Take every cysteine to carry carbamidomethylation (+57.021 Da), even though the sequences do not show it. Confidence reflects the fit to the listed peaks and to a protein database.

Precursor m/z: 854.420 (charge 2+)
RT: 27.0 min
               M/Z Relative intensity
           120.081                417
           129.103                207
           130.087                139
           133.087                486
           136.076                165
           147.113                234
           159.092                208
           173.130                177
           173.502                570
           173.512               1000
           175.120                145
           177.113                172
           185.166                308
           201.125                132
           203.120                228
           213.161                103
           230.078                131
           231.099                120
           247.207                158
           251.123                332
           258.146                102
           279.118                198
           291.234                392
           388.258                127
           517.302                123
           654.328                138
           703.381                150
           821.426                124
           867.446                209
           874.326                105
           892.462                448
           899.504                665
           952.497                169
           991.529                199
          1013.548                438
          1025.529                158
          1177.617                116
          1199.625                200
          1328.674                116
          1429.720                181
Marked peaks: y1 (147.113); y4 (388.258); y5 (517.302); y6 (703.381); y8 (899.504); y9 (1013.548); y10 (1199.625); y11 (1328.674); y12 (1429.720); b2 (279.118); y1-H2O (129.103); y1-NH3 (130.087); a2 (251.123); PVWEAA internal (654.328); Imm-F (120.081); Imm-W (159.092)
Putative peptide: FMTEWNPVWEAAVK
Posterior probability: 0.99
Modified residues: none
Share of listed intensity explained: 40%
From protein: FACT complex subunit SPT16 (SPT16, P32558)
Protein positions: 143-156
Protein's organism: Saccharomyces cerevisiae
Neutral mass: 1706.825 Da

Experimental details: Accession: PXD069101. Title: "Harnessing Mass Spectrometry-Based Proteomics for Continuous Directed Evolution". Organism: Saccharomyces cerevisiae. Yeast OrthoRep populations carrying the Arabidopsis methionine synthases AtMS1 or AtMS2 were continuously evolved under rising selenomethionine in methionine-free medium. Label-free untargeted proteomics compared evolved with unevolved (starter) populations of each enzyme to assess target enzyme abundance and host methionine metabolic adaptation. Sample details: method: nano C18 LC, Orbitrap Fusion DDA, label-free. Proteins were subjected to digestion with trypsin. The spectra were recorded with HCD fragmentation.